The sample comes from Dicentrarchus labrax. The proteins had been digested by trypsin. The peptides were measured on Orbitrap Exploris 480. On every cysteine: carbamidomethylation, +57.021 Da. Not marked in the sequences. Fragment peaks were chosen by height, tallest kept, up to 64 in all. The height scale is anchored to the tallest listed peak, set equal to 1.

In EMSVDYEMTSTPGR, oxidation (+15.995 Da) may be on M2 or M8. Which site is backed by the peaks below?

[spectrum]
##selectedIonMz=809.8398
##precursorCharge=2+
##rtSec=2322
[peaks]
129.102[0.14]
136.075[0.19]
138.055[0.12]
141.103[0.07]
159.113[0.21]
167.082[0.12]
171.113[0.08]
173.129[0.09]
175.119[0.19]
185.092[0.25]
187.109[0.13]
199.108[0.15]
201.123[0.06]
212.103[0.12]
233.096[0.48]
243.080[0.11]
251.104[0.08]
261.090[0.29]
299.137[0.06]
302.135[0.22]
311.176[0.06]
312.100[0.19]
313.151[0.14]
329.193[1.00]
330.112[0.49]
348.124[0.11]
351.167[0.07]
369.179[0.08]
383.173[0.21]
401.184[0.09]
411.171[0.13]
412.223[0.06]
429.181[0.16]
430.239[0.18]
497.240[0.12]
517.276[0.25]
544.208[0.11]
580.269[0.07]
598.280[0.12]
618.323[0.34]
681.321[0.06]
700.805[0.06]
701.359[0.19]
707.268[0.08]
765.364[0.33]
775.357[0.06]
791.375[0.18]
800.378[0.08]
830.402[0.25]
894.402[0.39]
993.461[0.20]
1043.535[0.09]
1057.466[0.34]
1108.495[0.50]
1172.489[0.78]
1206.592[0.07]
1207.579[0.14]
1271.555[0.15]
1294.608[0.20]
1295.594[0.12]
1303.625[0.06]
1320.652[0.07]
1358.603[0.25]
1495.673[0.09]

The site turns out to be M8: EMSVDYEM[Oxidation]TSTPGR. Localization to M8 is in line with y8+ at 894.402, y9+ at 1057.466 and y10+ at 1172.489; localization to M2 is not.

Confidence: 0.99
Assigned peaks: {"y1+": 175.119, "y3+": 329.193, "y4+": 430.239, "y5+": 517.276, "y6+": 618.323, "y7+": 765.364, "y8+": 894.402, "y9+": 1057.466, "y10+": 1172.489, "y11+": 1271.555, "y12+": 1358.603, "b2+": 261.090, "b3+": 348.124, "y4-H2O+": 412.223, "y7-CH4SO+": 701.359, "y8-CH4SO+": 830.402, "y9-CH4SO+": 993.461, "y10-CH4SO+": 1108.495, "b2-H2O+": 243.080, "b3-H2O+": 330.112, "b4-H2O+": 429.181, "b5-H2O+": 544.208, "b6-H2O+": 707.268, "a2+": 233.096, "internal-SV-CO": 159.113, "internal-TP-CO": 171.113, "internal-SV": 187.109, "internal-TP": 199.108, "internal-SVD": 302.135, "imm Y": 136.075}